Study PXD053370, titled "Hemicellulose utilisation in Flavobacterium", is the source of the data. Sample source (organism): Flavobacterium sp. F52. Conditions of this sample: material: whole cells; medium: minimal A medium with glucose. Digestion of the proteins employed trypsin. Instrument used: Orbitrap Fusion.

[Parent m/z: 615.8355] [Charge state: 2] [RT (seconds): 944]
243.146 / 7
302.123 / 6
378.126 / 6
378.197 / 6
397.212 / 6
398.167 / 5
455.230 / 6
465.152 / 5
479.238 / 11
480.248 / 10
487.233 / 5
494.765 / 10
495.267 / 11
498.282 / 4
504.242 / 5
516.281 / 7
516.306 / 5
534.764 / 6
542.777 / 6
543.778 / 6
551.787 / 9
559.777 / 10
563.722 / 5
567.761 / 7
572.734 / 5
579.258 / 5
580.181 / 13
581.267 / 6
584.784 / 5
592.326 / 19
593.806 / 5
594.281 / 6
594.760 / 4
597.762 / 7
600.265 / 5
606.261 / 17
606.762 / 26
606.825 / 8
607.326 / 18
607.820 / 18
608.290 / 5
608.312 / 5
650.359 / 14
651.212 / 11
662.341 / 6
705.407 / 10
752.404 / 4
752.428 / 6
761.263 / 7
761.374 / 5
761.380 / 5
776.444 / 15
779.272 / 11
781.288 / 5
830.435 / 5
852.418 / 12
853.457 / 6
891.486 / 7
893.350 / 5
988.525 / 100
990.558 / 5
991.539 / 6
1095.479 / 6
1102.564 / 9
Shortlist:
- KNPDAILTSGSK: 99%
Modified residues: none | Formula: C52H91N15O19 | Monoisotopic mass: 1229.6616 Da | Share of listed intensity explained: 45% | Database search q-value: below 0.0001 | Neutral mass: 1229.656 Da
Ions assigned: 243.146: b2, 378.197: y4, 398.167: int NPDA, 455.230: b4, 479.238: y5, 494.765: y10(2+), 495.267: y10(2+) M+1, 542.777: b11(2+), 551.787: y11(2+), 592.326: y6, 606.825: precursor-18(2+), 607.326: precursor-17(2+), 705.407: y7, 752.428: b7, 776.444: y8, 853.457: b8, 891.486: y9, 988.525: y10, 1102.564: y11